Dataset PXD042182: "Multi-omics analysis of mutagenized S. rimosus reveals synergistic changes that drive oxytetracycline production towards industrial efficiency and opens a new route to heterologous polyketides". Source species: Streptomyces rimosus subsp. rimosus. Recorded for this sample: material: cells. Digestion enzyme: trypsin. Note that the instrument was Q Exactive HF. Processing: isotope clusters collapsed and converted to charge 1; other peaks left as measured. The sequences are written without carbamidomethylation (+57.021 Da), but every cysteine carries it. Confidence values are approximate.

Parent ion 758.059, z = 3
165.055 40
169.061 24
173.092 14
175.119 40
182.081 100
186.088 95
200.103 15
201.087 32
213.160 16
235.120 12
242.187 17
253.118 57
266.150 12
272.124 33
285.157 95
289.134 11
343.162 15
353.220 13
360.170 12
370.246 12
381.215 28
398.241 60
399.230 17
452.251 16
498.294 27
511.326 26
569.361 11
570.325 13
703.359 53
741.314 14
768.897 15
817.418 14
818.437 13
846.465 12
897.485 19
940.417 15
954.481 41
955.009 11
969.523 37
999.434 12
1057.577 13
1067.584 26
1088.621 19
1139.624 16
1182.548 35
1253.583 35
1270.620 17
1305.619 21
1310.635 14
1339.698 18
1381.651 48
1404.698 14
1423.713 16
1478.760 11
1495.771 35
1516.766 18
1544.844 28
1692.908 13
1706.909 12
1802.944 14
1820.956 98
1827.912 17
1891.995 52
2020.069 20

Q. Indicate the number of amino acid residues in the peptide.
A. 21 residues.

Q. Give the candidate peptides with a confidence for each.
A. GQVIIKPGSVTPHTEFEAQAY (confidence 99%)

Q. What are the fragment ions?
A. {"b2-NH3": 169.061, "int. EA-CO": 173.092, "y1": 182.081, "b2": 186.088, "int. AQ": 200.103, "int. EA": 201.087, "int. VI": 213.160, "int. PH": 235.120, "int. IK": 242.187, "y2": 253.118, "b3": 285.157, "a4": 370.246, "b4-NH3": 381.215, "b4": 398.241, "b5": 511.326, "b16++": 846.465, "b15": 1544.844, "b17-H2O": 1802.944, "b17": 1820.956, "b18": 1891.995, "b19": 2020.069}

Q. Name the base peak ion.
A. m/z 182.081 is identified as y1, representing the last residue (Y), charge 1+.

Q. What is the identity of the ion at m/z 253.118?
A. m/z 253.118 is assigned as y2, that is, the last 2 residues (AY), charge 1+.